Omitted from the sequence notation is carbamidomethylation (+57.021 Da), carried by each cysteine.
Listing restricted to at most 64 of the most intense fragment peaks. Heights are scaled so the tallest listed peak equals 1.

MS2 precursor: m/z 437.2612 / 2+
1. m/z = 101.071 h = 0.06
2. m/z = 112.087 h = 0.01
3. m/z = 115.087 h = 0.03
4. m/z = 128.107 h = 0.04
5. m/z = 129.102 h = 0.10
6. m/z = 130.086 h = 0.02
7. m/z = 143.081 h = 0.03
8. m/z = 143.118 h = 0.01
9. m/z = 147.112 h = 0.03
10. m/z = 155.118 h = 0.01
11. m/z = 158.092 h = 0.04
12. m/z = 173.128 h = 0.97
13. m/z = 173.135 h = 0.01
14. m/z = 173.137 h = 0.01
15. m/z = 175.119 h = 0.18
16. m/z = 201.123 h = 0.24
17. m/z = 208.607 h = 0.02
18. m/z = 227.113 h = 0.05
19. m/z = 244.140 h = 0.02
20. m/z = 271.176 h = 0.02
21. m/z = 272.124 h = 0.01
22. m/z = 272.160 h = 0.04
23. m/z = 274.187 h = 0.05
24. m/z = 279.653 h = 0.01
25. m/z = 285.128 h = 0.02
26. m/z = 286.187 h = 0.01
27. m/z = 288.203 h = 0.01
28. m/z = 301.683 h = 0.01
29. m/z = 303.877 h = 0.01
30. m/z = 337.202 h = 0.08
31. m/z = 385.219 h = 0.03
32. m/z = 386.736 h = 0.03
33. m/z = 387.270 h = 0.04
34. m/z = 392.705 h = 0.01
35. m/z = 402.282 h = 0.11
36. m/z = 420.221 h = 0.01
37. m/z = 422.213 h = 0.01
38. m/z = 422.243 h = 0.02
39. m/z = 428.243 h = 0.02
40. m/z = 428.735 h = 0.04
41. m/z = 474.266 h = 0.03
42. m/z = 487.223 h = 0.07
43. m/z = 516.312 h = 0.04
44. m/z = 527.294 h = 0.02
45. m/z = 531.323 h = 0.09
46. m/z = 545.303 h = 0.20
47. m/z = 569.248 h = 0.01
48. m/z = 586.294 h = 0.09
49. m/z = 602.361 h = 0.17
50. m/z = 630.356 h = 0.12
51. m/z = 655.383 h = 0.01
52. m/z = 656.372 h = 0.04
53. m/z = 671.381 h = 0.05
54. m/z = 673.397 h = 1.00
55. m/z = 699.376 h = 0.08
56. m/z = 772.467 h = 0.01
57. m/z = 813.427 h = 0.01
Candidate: TVAAEVRK
P(correct): 0.99
Modifications: none
Molecular formula: C37H68N12O12
Mass error: -0.1 ppm
Explained intensity: 68%
Bond coverage: 6 of 7
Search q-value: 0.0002
Explained peaks:
m/z 147.112: y1
m/z 402.282: y3
m/z 531.323: y4
m/z 602.361: y5
m/z 301.683: y5 2+
m/z 673.397: y6
m/z 337.202: y6 2+
m/z 772.467: y7
m/z 386.736: y7 2+
m/z 201.123: b2
m/z 272.160: b3
m/z 129.102: y1-H2O
m/z 130.086: y1-NH3
m/z 286.187: y2-NH3
m/z 655.383: y6-H2O
m/z 656.372: y6-NH3
m/z 173.128: a2
m/z 115.087: AA-CO internal
m/z 143.081: AA internal
m/z 272.124: AAE internal
m/z 385.219: EVR internal
m/z 112.087: immonium R-NH3
Probable second peptide in the scan: RSNEVLR/2 at m/z 437.25, with y1 175.119, b2 244.140, y2 288.203, y3 387.270, b4 487.223, y4 516.312, b5 586.294, y5 630.356, b6 699.376

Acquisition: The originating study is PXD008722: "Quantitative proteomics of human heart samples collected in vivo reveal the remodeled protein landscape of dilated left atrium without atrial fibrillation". Organism(s): Homo sapiens. Conditions of this sample: material: right atrium biopsy; clinical group: mitral valve regurgitation; fraction: 11. Digestion protease: trypsin. Mass spectrometer Q Exactive, fragmentation HCD.